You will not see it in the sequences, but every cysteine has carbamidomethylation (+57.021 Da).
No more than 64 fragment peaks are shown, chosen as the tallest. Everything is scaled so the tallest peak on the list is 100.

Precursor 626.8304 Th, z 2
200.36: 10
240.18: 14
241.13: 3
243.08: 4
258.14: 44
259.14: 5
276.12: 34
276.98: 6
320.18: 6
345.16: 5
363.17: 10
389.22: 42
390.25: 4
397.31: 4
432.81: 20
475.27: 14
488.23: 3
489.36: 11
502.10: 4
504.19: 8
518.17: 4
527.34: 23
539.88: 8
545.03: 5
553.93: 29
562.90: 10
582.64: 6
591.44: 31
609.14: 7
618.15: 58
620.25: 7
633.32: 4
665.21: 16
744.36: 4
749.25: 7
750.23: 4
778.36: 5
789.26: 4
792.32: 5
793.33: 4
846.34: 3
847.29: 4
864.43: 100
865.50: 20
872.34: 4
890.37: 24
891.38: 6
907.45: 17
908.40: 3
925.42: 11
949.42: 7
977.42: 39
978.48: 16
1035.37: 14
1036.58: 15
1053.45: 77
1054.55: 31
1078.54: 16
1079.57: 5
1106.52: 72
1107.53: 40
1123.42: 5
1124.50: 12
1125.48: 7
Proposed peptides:
1. AKYTREDIEK, probability 0.99
Modifications: none
Formula: C54H89N15O19
Matched intensity: 76%
Cleavages seen: 8 of 9
Source protein: Glutamine synthetase (glnA, P12425)
Protein's organism: Bacillus subtilis
Observed mass: 1251.646 Da
Ions assigned: y2+ 276.12, y3+ 389.22, y4+ 504.19, y5+ 633.32, y7+ 890.37, y8+ 1053.45, y8++ 527.34, y9++ 591.44, b3+ 363.17, b5+ 620.25, b6+ 749.25, b7+ 864.43, b7++ 432.81, b8+ 977.42, b8++ 489.36, b9+ 1106.52, b9++ 553.93, y2-H2O+ 258.14, y7-H2O+ 872.34, b3-H2O+ 345.16, b7-H2O+ 846.34, b7-NH3+ 847.29, a9+ 1078.54, p-H2O++ 618.15, y3+ iso1 390.25, b6+ iso1 750.23, b7+ iso1 865.50, y7+ iso1 891.38, b8+ iso1 978.48, y8+ iso1 1054.55, b9+ iso1 1107.53

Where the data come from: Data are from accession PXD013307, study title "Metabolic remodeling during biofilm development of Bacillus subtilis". The sample comes from Bacillus subtilis subsp. subtilis NCIB 3610 = ATCC 6051 = DSM 10. Enzyme: trypsin. Which fragmentation method? HCD. Expect fragment mass errors of up to 0.5 m/z.